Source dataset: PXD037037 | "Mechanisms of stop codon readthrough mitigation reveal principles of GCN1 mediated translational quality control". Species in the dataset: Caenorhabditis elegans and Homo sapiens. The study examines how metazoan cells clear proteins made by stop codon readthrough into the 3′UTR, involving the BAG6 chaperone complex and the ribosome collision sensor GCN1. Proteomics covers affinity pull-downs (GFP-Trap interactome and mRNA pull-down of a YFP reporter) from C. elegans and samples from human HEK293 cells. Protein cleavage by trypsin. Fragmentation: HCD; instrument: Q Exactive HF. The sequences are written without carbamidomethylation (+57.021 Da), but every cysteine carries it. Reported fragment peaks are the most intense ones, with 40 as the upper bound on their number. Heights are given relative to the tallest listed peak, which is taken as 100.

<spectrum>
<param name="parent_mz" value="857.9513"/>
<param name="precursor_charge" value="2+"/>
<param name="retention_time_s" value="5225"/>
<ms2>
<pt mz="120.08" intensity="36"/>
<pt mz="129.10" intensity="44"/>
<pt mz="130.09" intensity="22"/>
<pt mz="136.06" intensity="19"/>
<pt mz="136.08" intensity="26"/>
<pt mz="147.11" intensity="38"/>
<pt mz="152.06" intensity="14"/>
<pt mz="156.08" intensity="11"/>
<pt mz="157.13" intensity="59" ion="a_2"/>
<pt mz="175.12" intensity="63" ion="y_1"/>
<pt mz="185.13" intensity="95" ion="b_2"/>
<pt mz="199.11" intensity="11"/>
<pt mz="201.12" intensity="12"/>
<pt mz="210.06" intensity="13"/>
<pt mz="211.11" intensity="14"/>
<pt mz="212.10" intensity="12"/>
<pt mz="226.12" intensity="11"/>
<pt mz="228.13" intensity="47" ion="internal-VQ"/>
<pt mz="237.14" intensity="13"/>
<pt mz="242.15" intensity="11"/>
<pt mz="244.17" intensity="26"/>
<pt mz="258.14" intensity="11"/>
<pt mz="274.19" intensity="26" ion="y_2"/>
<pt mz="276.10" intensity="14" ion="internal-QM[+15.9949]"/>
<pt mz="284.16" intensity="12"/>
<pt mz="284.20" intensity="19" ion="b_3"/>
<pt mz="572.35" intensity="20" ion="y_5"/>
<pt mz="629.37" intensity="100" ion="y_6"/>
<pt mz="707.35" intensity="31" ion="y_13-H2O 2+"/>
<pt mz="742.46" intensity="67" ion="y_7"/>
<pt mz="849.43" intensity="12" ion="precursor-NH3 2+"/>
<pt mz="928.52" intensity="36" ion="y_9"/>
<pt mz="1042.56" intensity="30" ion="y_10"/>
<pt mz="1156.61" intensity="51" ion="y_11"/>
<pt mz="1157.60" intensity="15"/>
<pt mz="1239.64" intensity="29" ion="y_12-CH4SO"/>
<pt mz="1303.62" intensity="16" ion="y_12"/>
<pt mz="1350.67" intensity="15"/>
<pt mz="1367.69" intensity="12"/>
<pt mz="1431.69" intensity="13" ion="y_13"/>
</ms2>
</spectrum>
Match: AIVQM[+15.9949]NNADIGGQIVR - very strong
Modified residues: oxidation on M5; Chemical formula: C71H123N23O24S; Monoisotopic mass: 1713.8832 Da; Error: +2.8 ppm; Explained intensity: 65%; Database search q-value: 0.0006; Observed mass: 1713.888 Da